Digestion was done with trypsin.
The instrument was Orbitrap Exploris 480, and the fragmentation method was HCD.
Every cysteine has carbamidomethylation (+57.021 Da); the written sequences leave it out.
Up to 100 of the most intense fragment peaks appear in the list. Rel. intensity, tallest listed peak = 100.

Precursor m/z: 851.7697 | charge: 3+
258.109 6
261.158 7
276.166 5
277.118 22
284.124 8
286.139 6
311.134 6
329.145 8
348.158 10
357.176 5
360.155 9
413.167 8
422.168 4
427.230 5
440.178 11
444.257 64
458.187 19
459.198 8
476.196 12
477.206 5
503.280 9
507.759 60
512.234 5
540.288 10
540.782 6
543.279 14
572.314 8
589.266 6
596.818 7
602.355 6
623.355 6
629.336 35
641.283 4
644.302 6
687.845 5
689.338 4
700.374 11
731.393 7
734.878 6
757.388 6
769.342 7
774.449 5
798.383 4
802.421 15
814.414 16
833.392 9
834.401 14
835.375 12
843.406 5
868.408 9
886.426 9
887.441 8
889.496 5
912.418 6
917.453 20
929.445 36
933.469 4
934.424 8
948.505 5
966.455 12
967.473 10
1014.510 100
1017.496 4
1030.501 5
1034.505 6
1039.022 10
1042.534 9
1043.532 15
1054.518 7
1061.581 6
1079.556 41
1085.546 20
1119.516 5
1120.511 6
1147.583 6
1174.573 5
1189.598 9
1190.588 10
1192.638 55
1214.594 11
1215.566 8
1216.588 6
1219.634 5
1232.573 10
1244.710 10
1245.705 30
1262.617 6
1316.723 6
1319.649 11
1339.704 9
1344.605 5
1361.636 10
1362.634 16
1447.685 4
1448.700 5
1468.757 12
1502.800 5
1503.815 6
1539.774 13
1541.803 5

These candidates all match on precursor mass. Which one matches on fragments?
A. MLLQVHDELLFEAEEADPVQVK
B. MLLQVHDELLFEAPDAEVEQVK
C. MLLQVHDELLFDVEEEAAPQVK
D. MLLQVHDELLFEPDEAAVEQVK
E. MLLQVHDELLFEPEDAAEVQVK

B.

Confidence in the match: 0.99
Peak assignments:
284.124	internal APD
348.158	internal FEA
357.176	internal VEQ
413.167	internal EAPD
503.280	y4
507.759	y9^2+
512.234	internal PDAEV
540.288	b9^2+
543.279	y10^2+
596.818	b10^2+
602.355	y5
731.393	y6
734.878	b12^2+
802.421	y7
917.453	y8
966.455	b8
967.473	b17-H2O^2+
1014.510	y9
1017.496	b18-NH3^2+
1034.505	y18^2+
1079.556	b9
1085.546	y10
1192.638	b10
1214.594	y11
1339.704	b11
1344.605	y12-NH3
1361.636	y12
1362.634	y12 isotope
1468.757	b12
1539.774	b13
Looks chimeric with: SGTTEPFDVGQLEFIDNAGQPATR/3 at m/z 850.74, with y2 276.166, y4 444.257, b5 476.196, y5 572.314, y6 629.336, y7 700.374, y8 814.414, y9 929.445, y11 1189.598, b12 1232.573